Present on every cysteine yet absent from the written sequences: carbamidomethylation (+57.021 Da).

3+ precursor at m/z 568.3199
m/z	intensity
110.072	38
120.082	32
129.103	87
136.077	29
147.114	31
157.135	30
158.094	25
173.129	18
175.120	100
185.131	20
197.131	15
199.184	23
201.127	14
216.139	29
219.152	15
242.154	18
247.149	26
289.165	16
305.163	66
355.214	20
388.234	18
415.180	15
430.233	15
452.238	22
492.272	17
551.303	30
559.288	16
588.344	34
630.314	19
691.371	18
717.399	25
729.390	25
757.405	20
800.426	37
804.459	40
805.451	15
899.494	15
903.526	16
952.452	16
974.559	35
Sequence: SKVDEAVAVLQAHHAK (highly likely, 90%)
Modifications: none
Elemental formula: C74H123N23O23
Protein match: Polyadenylate-binding protein 4 (PABPC4, Q13310)
Protein positions: 614-629
Species: Homo sapiens
Measured neutral mass: 1701.938 Da
Stretches of unproven order: S1-K2, V3-D4, Q11-A12, H14-A15
Fragment annotation:
129.103 y(1)-18
804.459 y(7)
110.072 imm. H
800.426 b(8)
974.559 y(9)
147.114 y(1)
216.139 b(2)
729.390 b(7)
355.214 y(3)
630.314 b(6)
691.371 y(6)
242.154 int. AVA
492.272 y(4)
903.526 y(8)
559.288 b(5)
430.233 b(4)
899.494 b(9)
201.127 y(2)-17

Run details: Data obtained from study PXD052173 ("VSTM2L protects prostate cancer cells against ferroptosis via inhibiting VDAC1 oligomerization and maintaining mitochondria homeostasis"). Organism(s): Homo sapiens. Experimental condition: strain: LNCaP; material: cells; health: prostate cancer; genotype: overexpression of Flag-VDAC1; treatment: anti-Flag pull-down of VDAC1; extract: anti-Flag immunoprecipitate, gel bands. The digesting enzyme was trypsin. Fragmentation by HCD; spectra measured on Q Exactive HF.